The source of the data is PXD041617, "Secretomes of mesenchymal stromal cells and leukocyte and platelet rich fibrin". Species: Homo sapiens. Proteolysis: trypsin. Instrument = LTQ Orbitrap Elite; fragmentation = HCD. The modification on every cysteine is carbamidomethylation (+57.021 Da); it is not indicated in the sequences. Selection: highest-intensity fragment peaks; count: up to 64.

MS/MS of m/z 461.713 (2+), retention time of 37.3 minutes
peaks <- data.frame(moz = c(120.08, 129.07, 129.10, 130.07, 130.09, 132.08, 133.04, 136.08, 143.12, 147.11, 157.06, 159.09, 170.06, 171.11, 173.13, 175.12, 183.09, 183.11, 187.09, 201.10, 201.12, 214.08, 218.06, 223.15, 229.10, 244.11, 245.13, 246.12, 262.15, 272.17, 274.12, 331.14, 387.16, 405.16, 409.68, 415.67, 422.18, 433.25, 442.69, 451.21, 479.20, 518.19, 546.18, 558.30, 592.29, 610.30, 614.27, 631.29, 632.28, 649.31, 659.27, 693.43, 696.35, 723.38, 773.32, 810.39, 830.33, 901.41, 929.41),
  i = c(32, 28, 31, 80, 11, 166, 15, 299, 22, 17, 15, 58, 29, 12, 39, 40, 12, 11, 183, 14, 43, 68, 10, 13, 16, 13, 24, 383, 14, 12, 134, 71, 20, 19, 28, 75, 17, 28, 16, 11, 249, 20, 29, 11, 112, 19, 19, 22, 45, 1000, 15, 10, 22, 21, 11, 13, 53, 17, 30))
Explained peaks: y1 at 175.12, y2 at 262.15, y3 at 422.18, y4 at 479.20, y5 at 592.29, y6 at 649.31, b2 at 274.12, b3 at 331.14, y2-NH3 at 245.13, y3-NH3 at 405.16, y6-NH3 at 632.28, y7-NH3^2 at 409.68, a2 at 246.12, int. GI-CO at 143.12, int. GI at 171.11, int. GC at 218.06, int. WG at 244.11, immonium C(cam) at 133.04, immonium W at 159.09
Likeliest peptide: SWGIGCSR, probability 99%
Monoisotopic mass: 921.4127 Da; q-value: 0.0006; Source protein: Complement C1r subcomponent (C1R, P00736); Protein positions: 675-682; Organism: Homo sapiens; Residues the ladder does not order: S1-W2